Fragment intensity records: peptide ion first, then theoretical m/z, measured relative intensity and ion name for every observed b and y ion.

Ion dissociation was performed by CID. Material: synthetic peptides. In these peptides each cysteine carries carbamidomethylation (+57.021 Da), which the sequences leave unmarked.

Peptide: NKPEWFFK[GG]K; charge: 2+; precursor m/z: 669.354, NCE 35
```
[243.15:150] <b2>
[389.25:50] <y2>
[469.24:40] <b4>
[499.76:20] <y6++>
[536.32:80] <y3>
[548.28:130] <y7++>
[596.30:50] <b8++>
[612.33:180] <y8++>
[655.32:60] <b5>
[683.39:60] <y4>
[802.39:30] <b6>
[869.47:100] <y5>
[949.46:50] <b7>
[998.51:30] <y6>
[1095.56:999] <y7>
[1191.59:60] <b8>
```

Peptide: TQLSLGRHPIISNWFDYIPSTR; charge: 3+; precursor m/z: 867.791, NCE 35
```
[276.17:20] <y2>
[287.17:10] <y5++>
[343.20:30] <b3>
[363.20:20] <y3>
[368.70:30] <y6++>
[426.22:10] <y7++>
[430.23:20] <b4>
[447.25:30] <b8++>
[460.25:519] <y4>
[495.78:50] <b9++>
[499.75:20] <y8++>
[543.31:40] <b5>
[552.32:300] <b10++>
[573.34:180] <y5>
[592.79:20] <y9++>
[600.34:40] <b6>
[608.86:270] <b11++>
[649.81:30] <y10++>
[652.38:130] <b12++>
[693.33:40] <y11++>
[709.40:400] <b13++>
[736.40:410] <y6>
[749.87:40] <y12++>
[756.44:160] <b7>
[802.44:759] <b14++>
[806.41:40] <y13++>
[851.43:500] <y7>
[854.94:240] <y14++>
[875.97:80] <b15++>
[893.50:400] <b8>
[923.47:80] <y15++>
[933.49:609] <b16++>
[990.55:30] <b9>
[998.49:649] <y8>
[1001.52:140] <y16++>
[1015.02:480] <b17++>
[1030.03:380] <y17++>
[1071.56:999] <b18++>
[1086.57:200] <y18++>
[1103.63:100] <b10>
[1120.09:60] <b19++>
[1130.09:509] <y19++>
[1163.60:70] <b20++>
[1184.57:240] <y9>
[1186.63:609] <y20++>
[1214.13:50] <b21++>
[1216.72:90] <b11>
[1250.66:40] <y21++>
[1298.62:130] <y10>
[1303.75:30] <b12>
[1385.65:280] <y11>
[1417.79:30] <b13>
[1498.73:160] <y12>
[1611.82:20] <y13>
```

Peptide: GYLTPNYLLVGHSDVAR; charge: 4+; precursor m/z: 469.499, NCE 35
```
[280.82:10] <y8+++>
[318.51:110] <y9+++>
[345.22:10] <y3>
[356.20:50] <y10+++>
[371.19:200] <y7++>
[410.56:20] <y11+++>
[420.72:420] <y8++>
[460.25:170] <y4>
[477.26:999] <y9++>
[480.92:20] <y13+++>
[514.61:20] <y14+++>
[533.80:160] <y10++>
[547.28:30] <y5>
[552.30:30] <y15+++>
[615.34:10] <y11++>
[741.36:30] <y7>
[809.38:10] <b7>
```

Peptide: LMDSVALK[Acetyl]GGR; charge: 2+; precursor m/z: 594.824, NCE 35
```
[175.12:120] <y1>
[232.14:80] <y2>
[245.13:90] <b2>
[289.16:480] <y3>
[322.20:20] <y6++>
[360.16:160] <b3>
[415.25:90] <y8++>
[447.19:160] <b4>
[450.75:30] <b8++>
[459.27:390] <y4>
[472.76:130] <y9++>
[479.26:40] <b9++>
[507.77:70] <b10++>
[538.28:140] <y10++>
[546.26:330] <b5>
[572.35:909] <y5>
[617.30:120] <b6>
[643.39:999] <y6>
[730.38:220] <b7>
[742.46:170] <y7>
[829.49:160] <y8>
[900.49:350] <b8>
[944.52:430] <y9>
[957.51:70] <b9>
[1014.53:240] <b10>
[1075.56:20] <y10>
```

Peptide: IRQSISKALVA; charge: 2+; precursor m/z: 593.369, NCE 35
```
[189.12:20] <y2>
[270.19:70] <b2>
[299.69:10] <b5++>
[394.75:10] <y8++>
[398.25:60] <b3>
[407.25:80] <b7++>
[442.77:330] <b8++>
[485.28:340] <b4>
[499.31:879] <b9++>
[501.34:20] <y5>
[536.83:20] <y10++>
[548.85:999] <b10++>
[598.37:490] <b5>
[685.40:310] <b6>
[813.49:210] <b7>
[884.53:130] <b8>
[997.62:50] <b9>
```

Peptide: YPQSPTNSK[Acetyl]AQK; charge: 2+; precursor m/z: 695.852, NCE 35
```
[261.12:40] <b2>
[275.17:20] <y2>
[346.21:50] <y3>
[389.18:80] <b3>
[458.25:170] <y8++>
[476.21:190] <b4>
[501.76:10] <y9++>
[516.31:40] <y4>
[558.77:10] <b10++>
[565.79:70] <y10++>
[603.35:90] <y5>
[614.32:809] <y11++>
[674.31:10] <b6>
[717.39:60] <y6>
[788.36:30] <b7>
[818.44:50] <y7>
[875.39:10] <b8>
[915.49:999] <y8>
[1002.52:639] <y9>
[1045.49:30] <b9>
[1116.53:40] <b10>
[1130.58:190] <y10>
[1227.63:30] <y11>
[1244.59:60] <b11>
```

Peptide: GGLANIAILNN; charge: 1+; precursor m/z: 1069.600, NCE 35
```
[413.21:20] <b5>
[473.27:50] <y4>
[526.30:120] <b6>
[544.31:160] <y5>
[597.34:110] <b7>
[657.39:60] <y6>
[710.42:919] <b8>
[771.44:80] <y7>
[823.50:999] <b9>
[842.47:50] <y8>
[937.55:799] <b10>
[955.56:90] <y9>
[1012.58:70] <y10>
```